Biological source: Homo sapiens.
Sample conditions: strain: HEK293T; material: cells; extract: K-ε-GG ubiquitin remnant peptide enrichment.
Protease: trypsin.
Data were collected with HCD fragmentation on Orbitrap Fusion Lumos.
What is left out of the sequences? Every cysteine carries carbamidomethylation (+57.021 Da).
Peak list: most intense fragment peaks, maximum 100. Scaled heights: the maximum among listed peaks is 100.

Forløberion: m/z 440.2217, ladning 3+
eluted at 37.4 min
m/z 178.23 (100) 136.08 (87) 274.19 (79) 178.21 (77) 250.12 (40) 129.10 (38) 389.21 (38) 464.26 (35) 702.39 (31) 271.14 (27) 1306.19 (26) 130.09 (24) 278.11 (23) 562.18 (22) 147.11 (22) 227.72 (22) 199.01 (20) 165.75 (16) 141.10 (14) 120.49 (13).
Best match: NYNPQAK(+114.04)DVR, secure, 99%
Mods: a diglycine remnant of ubiquitin on K7 | Molecular formula: C55H87N19O19 | Monoisotopic mass: 1317.6426 Da | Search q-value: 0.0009 | Order not fixed by the main ion series: N1-Y2, P4-Q5, A6-K7, V9-R10
Peak assignments: 136.08: imm Y, 250.12: a2, 274.19: y2, 278.11: b2, 389.21: y3, 464.26: y7++, 702.39: y5